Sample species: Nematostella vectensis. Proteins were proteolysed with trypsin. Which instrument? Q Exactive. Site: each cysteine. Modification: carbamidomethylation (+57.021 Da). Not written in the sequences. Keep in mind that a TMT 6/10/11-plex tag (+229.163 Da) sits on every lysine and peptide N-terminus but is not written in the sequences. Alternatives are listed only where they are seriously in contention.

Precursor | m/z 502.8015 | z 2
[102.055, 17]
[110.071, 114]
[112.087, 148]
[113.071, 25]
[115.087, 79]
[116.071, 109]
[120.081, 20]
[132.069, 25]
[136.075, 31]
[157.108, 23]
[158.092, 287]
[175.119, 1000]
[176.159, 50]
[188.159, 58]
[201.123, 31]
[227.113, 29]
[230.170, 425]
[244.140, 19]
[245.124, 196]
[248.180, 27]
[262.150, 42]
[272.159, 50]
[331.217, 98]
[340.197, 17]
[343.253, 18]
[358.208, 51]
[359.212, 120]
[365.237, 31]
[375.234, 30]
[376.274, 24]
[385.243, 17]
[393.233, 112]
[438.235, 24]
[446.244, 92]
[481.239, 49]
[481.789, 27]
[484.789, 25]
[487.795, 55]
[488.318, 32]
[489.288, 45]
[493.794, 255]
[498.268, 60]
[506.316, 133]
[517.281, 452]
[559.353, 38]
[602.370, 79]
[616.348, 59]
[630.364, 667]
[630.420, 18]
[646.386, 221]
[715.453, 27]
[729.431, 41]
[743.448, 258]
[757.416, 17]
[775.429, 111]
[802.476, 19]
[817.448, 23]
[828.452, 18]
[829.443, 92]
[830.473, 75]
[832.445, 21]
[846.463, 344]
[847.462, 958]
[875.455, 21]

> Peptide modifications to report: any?
No, none.

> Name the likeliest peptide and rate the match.
ESALLSR (confidence 90%); ESALISR (confidence 10%)

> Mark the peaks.
  102.055 imm(E)
  112.087 imm(R-NH3)
  157.108 y1-H2O
  158.092 y1-NH3
  175.119 y1
  201.123 internal-LS
  230.170 tag ion
  244.140 y2-H2O
  245.124 y2-NH3
  262.150 y2
  272.159 internal-SAL
  331.217 a1
  358.208 y3-NH3
  359.212 b1
  375.234 y3
  385.243 internal-SALL
  446.244 b2
  488.318 y4
  489.288 a3
  493.794 prec-H2O 2+
  517.281 b3
  559.353 y5
  602.370 a4
  630.364 b4
  646.386 y6
  715.453 a5
  743.448 b5
  830.473 b6

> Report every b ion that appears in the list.
b1, b2, b3, b4, b5 and b6.